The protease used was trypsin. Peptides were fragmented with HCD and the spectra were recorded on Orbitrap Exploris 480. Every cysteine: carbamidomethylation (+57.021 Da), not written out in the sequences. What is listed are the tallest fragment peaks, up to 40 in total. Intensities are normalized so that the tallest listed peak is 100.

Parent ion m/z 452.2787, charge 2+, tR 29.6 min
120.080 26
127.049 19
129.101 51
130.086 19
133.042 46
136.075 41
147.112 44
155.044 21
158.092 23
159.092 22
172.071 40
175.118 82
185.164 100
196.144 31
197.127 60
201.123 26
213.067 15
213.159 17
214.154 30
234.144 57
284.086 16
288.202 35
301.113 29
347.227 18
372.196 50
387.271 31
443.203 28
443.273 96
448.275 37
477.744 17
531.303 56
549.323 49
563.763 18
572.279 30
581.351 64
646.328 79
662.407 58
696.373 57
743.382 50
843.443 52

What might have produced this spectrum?
QLLTTLSK (confident)

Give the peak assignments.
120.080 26 none
127.049 19 none
129.101 51 y1-H2O
130.086 19 y1-NH3
133.042 46 none
136.075 41 none
147.112 44 y1
155.044 21 none
158.092 23 none
159.092 22 none
172.071 40 none
175.118 82 none
185.164 100 none
196.144 31 none
197.127 60 none
201.123 26 none
213.067 15 none
213.159 17 none
214.154 30 a2
234.144 57 y2
284.086 16 none
288.202 35 none
301.113 29 none
347.227 18 y3
372.196 50 none
387.271 31 none
443.203 28 none
443.273 96 parent-H2O^2+
448.275 37 y4
477.744 17 none
531.303 56 none
549.323 49 y5
563.763 18 none
572.279 30 none
581.351 64 none
646.328 79 none
662.407 58 y6
696.373 57 none
743.382 50 none
843.443 52 none